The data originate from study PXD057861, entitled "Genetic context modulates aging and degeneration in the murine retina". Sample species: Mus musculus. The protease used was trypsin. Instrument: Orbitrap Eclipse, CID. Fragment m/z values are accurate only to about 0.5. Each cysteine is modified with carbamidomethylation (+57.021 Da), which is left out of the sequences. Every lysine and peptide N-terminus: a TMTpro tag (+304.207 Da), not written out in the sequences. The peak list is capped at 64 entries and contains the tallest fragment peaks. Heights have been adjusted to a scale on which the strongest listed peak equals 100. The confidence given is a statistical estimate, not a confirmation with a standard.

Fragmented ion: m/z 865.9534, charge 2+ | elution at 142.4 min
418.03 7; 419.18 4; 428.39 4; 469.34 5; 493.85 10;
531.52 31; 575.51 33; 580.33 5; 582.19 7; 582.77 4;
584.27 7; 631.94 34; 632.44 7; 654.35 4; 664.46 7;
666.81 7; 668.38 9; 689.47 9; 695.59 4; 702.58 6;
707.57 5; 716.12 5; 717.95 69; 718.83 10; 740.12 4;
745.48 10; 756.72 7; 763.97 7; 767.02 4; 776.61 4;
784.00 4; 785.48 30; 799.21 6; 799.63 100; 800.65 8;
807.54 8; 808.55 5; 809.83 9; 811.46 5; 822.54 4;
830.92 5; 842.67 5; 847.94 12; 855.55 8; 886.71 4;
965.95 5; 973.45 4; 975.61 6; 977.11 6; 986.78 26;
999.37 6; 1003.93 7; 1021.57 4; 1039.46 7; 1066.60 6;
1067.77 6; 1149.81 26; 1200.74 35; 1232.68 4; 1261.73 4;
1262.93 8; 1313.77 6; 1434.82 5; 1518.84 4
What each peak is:
* 469.34 = y4
* 745.48 = y6 +YL
* 975.61 = y8 +VM
* 1200.74 = y10 +PQ
* 1313.77 = y11 +L
* 531.52 = b2 +LL
* 756.72 = b4 +PQ
* 986.78 = b6 +VM
* 1149.81 = b7 +Y
* 1262.93 = b8 +L
* 1434.82 = b10 +DG
Proposed peptide: LLPQVMYLDGYD, 99%
Explained intensity: 23%
Backbone bonds with an ion: 7 of 11
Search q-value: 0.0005
Termini: one end was not made by the enzyme
Order not fixed by the main ion series: P3-Q4, V5-M6, D9-G10, Y11-D12